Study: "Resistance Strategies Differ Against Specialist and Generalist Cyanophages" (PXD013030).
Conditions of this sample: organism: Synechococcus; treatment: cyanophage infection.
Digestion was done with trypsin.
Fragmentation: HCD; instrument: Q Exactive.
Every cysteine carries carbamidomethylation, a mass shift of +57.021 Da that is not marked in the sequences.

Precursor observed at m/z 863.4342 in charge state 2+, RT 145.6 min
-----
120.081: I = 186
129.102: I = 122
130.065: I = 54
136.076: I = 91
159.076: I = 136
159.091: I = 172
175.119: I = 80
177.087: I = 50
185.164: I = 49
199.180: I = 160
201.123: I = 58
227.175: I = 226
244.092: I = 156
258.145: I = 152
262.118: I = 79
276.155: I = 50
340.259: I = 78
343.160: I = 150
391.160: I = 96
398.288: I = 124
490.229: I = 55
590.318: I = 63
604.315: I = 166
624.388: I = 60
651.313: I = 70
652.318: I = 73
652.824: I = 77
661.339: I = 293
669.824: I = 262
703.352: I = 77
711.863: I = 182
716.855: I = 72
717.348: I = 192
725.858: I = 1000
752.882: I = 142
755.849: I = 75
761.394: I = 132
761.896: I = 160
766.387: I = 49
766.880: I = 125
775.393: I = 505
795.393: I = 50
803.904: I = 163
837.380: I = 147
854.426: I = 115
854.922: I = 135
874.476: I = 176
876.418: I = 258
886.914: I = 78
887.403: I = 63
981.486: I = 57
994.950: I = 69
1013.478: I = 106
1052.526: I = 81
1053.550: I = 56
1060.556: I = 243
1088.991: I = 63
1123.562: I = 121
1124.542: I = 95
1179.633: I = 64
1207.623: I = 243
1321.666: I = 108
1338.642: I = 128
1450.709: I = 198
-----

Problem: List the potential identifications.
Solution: IKRPESYWFNEVGT [very strong, 99%]

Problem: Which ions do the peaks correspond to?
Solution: 177.087 y2+ +GT | 276.155 y3+ +V | 398.288 b3+ +IKR | 624.388 b5+ +PE | 874.476 b7+ +SY | 1060.556 b8+ +W | 1207.623 b9+ +F | 604.315 b9++ | 1321.666 b10+ +N | 661.339 b10++ | 1450.709 b11+ +E | 725.858 b11++ | 775.393 b12++ +V | 803.904 b13++ +G | 159.076 y2-H2O+ | 258.145 y3-H2O+ | 652.824 b10-NH3++ | 716.855 b11-H2O++ | 717.348 b11-NH3++ | 766.387 b12-H2O++ | 766.880 b12-NH3++ | 795.393 b13-NH3++ | 1179.633 a9+ | 854.426 p-H2O++ | 854.922 p-NH3++ | 244.092 int. NE | 262.118 int. FN | 343.160 int. NEV | 391.160 int. FNE | 490.229 int. FNEV | 120.081 imm. F | 136.076 imm. Y | 159.091 imm. W

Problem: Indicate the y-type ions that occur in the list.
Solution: y2 and y3.